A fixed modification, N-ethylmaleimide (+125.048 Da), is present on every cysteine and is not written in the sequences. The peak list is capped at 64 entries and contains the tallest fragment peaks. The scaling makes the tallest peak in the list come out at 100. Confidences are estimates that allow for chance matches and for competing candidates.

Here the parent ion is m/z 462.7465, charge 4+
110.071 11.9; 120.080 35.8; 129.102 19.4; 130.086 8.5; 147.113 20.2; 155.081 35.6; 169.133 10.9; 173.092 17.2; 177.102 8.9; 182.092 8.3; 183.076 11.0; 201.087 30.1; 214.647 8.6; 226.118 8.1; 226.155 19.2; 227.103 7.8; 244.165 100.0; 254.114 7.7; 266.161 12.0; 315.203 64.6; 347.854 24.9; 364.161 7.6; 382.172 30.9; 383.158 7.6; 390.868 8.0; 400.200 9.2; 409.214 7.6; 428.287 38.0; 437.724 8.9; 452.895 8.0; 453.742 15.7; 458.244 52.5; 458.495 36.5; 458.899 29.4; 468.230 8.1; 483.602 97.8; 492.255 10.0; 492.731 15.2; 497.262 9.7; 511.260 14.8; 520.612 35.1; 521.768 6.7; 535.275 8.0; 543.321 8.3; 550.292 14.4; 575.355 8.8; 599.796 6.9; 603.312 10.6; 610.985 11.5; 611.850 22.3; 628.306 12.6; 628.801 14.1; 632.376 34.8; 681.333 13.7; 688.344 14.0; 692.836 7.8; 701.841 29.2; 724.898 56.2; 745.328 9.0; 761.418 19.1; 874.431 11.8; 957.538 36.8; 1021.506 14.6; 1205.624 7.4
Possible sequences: {"QAAEPEHKPVEGFIAPK": 0.99}
Mods: none
Monoisotopic mass: 1846.9577 Da
Mass error: -0.5 ppm
Matched intensity: 73%
Cleavages seen: 12 of 16
Measured neutral mass: 1846.957 Da
Order taken from the database: Q1-A2, A3-E4, P5-E6, P9-V10
Peak identities: [(110.07, "imm(H)"), (120.08, "imm(F)"), (129.10, "y1-H2O"), (130.09, "y1-NH3"), (147.11, "y1"), (173.09, "int. AE-CO"), (182.09, "b2-H2O"), (183.08, "b2-NH3"), (201.09, "int. AE"), (214.65, "y4^2"), (226.16, "y2-H2O"), (227.10, "int. EP"), (244.17, "y2"), (254.11, "b3-NH3"), (266.16, "int. HK"), (315.20, "y3"), (364.16, "int. PEH"), (382.17, "b7^2"), (383.16, "b4-NH3"), (428.29, "y4"), (458.24, "parent-H2O^4"), (458.50, "parent-NH3^4"), (483.60, "y13^3"), (492.26, "int. PEHK"), (535.28, "b10-H2O^2"), (543.32, "y10^2"), (550.29, "y15^3"), (575.36, "y5"), (599.80, "b11-H2O^2"), (611.85, "y11^2"), (628.31, "b12-H2O^2"), (628.80, "b12-NH3^2"), (632.38, "y6"), (701.84, "b13-H2O^2"), (724.90, "y13^2"), (745.33, "b7-H2O"), (761.42, "y7"), (957.54, "y9")]

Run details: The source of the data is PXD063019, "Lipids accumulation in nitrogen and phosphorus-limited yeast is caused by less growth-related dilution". Species in the dataset: Yarrowia lipolytica and Rhodotorula toruloides. The protease here was trypsin. How were the ions fragmented? By HCD.